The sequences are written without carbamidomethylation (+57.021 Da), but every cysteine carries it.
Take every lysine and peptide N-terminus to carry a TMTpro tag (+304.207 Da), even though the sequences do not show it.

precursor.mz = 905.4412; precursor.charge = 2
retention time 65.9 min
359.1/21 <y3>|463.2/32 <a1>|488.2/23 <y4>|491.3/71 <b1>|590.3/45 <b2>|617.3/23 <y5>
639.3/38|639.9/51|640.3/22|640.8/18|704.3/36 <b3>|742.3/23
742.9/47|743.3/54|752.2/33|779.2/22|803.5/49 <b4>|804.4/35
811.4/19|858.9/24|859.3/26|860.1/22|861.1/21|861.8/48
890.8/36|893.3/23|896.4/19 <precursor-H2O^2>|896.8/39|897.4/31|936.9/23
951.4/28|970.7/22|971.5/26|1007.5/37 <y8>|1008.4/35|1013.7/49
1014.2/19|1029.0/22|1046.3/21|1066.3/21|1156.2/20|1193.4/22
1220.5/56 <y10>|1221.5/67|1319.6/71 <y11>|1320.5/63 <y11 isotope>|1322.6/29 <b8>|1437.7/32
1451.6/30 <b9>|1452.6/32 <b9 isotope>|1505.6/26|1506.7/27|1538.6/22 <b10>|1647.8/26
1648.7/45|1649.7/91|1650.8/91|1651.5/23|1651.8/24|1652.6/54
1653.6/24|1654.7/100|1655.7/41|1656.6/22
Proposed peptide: WVNVTCEEESPR
Reliability: 99%
Modifications: only the fixed ones
Elemental formula: C71[13C]7H121N19[15N]2O26S
Calculated monoisotopic mass: 1808.8688 Da
Intensity explained: 29%
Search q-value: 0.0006
From protein: Kelch-like protein 10 (KLHL10, G7NIJ7)
Location: 318-329
Measured neutral mass: 1808.868 Da

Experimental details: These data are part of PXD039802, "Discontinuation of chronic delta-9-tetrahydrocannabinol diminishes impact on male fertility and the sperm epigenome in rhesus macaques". Organism of origin: Macaca mulatta. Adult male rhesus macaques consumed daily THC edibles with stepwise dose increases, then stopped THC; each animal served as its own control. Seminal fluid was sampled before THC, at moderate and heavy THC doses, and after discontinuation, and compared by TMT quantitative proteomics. Conditions of this sample: run type: fraction series; material: seminal fluid; mixed conditions: pre-THC, moderate THC, heavy THC and post-discontinuation samples plus pooled reference. Peptides were produced with trypsin as the protease. The peptides were measured on Orbitrap Fusion. Expect fragment mass errors of up to 0.5 m/z.